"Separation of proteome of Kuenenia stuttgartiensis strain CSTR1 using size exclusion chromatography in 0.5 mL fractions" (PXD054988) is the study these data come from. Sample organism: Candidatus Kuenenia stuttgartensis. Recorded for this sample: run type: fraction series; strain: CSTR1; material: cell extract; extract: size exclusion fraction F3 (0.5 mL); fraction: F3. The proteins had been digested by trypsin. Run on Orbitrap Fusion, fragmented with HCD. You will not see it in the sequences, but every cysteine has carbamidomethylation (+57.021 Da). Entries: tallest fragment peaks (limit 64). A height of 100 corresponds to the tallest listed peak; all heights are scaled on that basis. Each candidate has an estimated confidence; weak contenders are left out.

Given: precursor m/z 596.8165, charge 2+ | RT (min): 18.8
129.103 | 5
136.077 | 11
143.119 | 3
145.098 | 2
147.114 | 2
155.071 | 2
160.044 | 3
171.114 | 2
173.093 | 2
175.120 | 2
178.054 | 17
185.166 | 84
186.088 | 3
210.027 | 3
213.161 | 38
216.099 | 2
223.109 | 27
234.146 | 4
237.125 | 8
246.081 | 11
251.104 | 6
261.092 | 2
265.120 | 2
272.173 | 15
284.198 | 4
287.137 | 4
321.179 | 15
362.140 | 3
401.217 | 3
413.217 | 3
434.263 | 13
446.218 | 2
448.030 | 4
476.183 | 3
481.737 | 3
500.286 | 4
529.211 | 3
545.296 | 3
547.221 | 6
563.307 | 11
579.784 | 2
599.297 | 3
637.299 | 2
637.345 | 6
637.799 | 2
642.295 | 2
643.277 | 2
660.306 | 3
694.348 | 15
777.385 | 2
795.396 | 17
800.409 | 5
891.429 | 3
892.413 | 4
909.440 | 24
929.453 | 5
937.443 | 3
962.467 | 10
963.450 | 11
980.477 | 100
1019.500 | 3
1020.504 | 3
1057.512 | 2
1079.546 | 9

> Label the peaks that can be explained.
147.114 (y1 +K) | 234.146 (y2 +S) | 321.179 (y3 +S) | 434.263 (y4 +I) | 563.307 (y5 +E) | 694.348 (y6 +M) | 795.396 (y7 +T) | 909.440 (y8 +N) | 980.477 (y9 +A) | 1079.546 (y10 +V) | 213.161 (b2 +LV) | 284.198 (b3 +A) | 129.103 (y1-H2O) | 545.296 (y5-H2O) | 777.385 (y7-H2O) | 891.429 (y8-H2O) | 892.413 (y8-NH3) | 446.218 (y8-H2O++) | 962.467 (y9-H2O) | 963.450 (y9-NH3) | 481.737 (y9-H2O++) | 185.166 (a2) | 143.119 (VA-CO internal) | 171.114 (VA internal) | 186.088 (AN internal) | 216.099 (NT internal) | 261.092 (ME internal) | 287.137 (ANT internal) | 362.140 (TME internal) | 476.183 (NTME internal)

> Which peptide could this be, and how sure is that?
{"LVANTMEISSK": "99%"}